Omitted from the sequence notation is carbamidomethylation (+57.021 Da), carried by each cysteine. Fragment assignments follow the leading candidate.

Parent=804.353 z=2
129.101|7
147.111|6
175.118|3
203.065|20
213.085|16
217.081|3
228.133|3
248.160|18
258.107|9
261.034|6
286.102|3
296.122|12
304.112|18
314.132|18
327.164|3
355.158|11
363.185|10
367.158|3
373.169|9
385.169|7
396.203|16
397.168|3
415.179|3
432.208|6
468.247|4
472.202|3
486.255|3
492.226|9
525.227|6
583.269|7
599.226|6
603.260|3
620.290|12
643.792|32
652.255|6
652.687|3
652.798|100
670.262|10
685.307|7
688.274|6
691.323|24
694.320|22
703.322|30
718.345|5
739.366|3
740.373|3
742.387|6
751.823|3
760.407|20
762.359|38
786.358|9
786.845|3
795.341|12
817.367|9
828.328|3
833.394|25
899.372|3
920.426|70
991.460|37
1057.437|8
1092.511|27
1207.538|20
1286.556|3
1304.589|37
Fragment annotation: y1 +K at 147.111 | y2 +T at 248.160 | y3 +D at 363.185 | y4 +E at 492.226 | y5 +Q at 620.290 | y6 +A at 691.323 | y7 +A at 762.359 | y8 +A at 833.394 | y9 +S at 920.426 | y10 +A at 991.460 | y11 +T at 1092.511 | y12 +D at 1207.538 | y13 +P at 1304.589 | y13(2+) at 652.798 | y14(2+) +T at 703.322 | b2 +SD at 203.065 | b3 +T at 304.112 | b7 at 688.274 | y1-H2O at 129.101 | y5-NH3 at 603.260 | y13-H2O(2+) at 643.792 | y14-H2O(2+) at 694.320 | y15-H2O(2+) at 751.823 | b3-H2O at 286.102 | b6-H2O at 599.226 | b7-H2O at 670.262 | b9-H2O at 828.328 | b10-H2O at 899.372 | parent-H2O(2+) at 795.341 | int PD at 213.085 | int DT at 217.081 | int QE at 258.107 | int DTP-H2O at 296.122 | int DTP at 314.132 | int PDTA at 385.169 | int TPDT at 415.179 | int PDTAS at 472.202
Call: SDTPDTASAAAQEDTK
Match confidence: 0.99
Modified residues: none | Matched intensity: 80% | Backbone bonds with an ion: 14 of 15 | Order not shown by the fragments: S1-D2

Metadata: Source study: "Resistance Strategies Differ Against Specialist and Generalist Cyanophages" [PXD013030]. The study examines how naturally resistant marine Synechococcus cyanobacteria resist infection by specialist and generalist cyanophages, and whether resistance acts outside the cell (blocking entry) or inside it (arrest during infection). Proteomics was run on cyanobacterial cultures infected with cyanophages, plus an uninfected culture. Recorded for this sample: organism: Synechococcus; treatment: cyanophage infection. Cleavage enzyme: trypsin. Measured on Q Exactive (HCD).